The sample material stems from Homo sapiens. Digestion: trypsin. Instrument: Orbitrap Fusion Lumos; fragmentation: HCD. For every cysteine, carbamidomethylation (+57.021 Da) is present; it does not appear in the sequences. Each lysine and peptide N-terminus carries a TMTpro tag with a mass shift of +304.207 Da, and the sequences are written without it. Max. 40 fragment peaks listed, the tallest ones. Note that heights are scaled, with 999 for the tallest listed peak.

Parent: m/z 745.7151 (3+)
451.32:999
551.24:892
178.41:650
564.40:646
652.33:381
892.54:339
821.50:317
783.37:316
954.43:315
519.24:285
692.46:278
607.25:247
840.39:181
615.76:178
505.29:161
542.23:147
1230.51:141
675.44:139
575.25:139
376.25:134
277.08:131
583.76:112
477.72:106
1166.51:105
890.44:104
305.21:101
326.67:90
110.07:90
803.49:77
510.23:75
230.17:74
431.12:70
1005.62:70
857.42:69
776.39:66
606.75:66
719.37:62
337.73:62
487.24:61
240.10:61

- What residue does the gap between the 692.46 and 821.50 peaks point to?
  The separation is 129.04, consistent with glutamate (E) at residue mass 129.04.

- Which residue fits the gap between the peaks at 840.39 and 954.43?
  Delta = 114.04; match: asparagine (N) (residue mass 114.04).

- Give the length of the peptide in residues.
  Number of residues: 14.

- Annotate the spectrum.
  277.08: EM[+15.9949] internal, 305.21: tag ion, 376.25: b1, 451.32: y1, 505.29: b2, 564.40: y2, 652.33: b3, 675.44: y3-NH3, 692.46: y3, 719.37: b4-CH4SO, 776.39: b5-CH4SO, 783.37: b4, 803.49: y4-H2O, 821.50: y4, 840.39: b5, 857.42: y12-NH3(2+), 890.44: b6-CH4SO, 892.54: y5, 954.43: b6, 1005.62: y6, 1166.51: b8-CH4SO, 1230.51: b8

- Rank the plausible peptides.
  AEM[+15.9949]MGNM[+15.9949]ELAEQLK
Posterior probability: 99%

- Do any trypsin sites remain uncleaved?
  None were missed.

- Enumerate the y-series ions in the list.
  y1, y2, y3, y4, y5 and y6.